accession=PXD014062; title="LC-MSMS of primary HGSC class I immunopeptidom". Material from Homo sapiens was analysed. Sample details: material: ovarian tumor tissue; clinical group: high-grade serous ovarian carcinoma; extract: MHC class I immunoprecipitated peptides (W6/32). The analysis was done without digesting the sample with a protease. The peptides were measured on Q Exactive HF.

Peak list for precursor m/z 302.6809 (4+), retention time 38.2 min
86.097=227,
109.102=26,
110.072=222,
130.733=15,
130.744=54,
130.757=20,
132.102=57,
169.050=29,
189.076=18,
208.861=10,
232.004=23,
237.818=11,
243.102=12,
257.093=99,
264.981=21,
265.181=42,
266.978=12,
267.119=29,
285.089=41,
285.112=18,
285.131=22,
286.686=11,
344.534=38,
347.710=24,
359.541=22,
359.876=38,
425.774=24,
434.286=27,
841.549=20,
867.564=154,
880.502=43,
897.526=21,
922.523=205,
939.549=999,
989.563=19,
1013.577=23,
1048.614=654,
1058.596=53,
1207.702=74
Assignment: RRLERLDHL
How sure: 85%
PTMs: none | Chemical formula: C51H90N20O14 | Theoretical neutral mass: 1206.6945 Da | Mass error: -0.0 ppm | Explained intensity: 55% | Observed mass: 1206.694 Da | Residues whose order the peaks leave open: R1-R5, L6-D7
Matched peaks:
86.097	L/I immonium
110.072	H immonium
132.102	y1
237.818	b5+++
347.710	b5-NH3++
359.541	b8+++
922.523	b7-NH3
939.549	b7
1058.596	b8-H2O
1207.702	precursor